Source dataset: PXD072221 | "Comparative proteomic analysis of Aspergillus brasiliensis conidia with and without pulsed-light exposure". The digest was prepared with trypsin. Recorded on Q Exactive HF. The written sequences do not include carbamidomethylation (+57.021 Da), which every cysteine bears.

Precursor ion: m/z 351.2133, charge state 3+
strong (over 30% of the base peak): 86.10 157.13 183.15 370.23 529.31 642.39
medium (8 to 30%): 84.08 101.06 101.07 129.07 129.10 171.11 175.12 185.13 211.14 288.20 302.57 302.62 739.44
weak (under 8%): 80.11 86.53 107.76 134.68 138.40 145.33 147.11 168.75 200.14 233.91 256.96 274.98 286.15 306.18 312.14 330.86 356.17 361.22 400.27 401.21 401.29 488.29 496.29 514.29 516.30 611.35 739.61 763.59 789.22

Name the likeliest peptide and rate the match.
ALGAPIERPK, probability 0.99

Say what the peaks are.
84.08 (K-NH3 immonium), 86.10 (L/I immonium), 101.07 (GA-CO internal), 129.07 (GA internal), 129.10 (y1-H2O), 147.11 (y1), 157.13 (a2), 171.11 (LG internal), 183.15 (PI-CO internal), 185.13 (b2), 211.14 (PI internal), 361.22 (y6-H2O 2+), 370.23 (y6 2+), 400.27 (y3), 496.29 (PIER internal), 529.31 (y4), 642.39 (y5), 739.44 (y6)

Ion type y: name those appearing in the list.
y1, y3, y4, y5 and y6.

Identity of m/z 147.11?
m/z 147.11 is due to y1, that is, the last residue (K), charge 1+.

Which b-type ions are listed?
b2.